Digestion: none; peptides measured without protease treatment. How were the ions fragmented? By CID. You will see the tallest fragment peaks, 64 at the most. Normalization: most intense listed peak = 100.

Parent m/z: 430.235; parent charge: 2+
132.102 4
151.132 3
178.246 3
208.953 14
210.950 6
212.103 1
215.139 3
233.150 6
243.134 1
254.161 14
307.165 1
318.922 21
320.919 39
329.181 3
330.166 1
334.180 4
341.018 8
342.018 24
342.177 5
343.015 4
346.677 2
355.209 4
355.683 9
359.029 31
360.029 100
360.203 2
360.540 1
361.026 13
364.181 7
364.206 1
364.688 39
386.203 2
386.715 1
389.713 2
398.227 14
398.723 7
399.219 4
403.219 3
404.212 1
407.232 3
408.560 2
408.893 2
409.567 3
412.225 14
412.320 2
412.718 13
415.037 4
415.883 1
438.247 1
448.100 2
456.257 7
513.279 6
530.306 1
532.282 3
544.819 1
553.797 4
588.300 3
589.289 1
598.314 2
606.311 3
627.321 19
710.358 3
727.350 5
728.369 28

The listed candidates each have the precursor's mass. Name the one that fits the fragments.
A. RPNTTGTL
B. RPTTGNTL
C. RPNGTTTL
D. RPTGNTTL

Candidate B. Count of matched b and y ions: 7 for A, 11 for B, 7 for C and 9 for D.

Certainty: 99%
Explained peaks: y1 at 132.102 | y2 at 233.150 | y4 at 404.212 | y6 at 606.311 | b2 at 254.161 | b3 at 355.209 | b4 at 456.257 | b5 at 513.279 | b6 at 627.321 | b7 at 728.369 | b7 2+ at 364.688 | y2-H2O at 215.139 | y3-H2O at 329.181 | y3-NH3 at 330.166 | y4-H2O at 386.203 | y6-H2O at 588.300 | y6-NH3 at 589.289 | b4-H2O at 438.247 | b7-H2O at 710.358 | b7-H2O 2+ at 355.683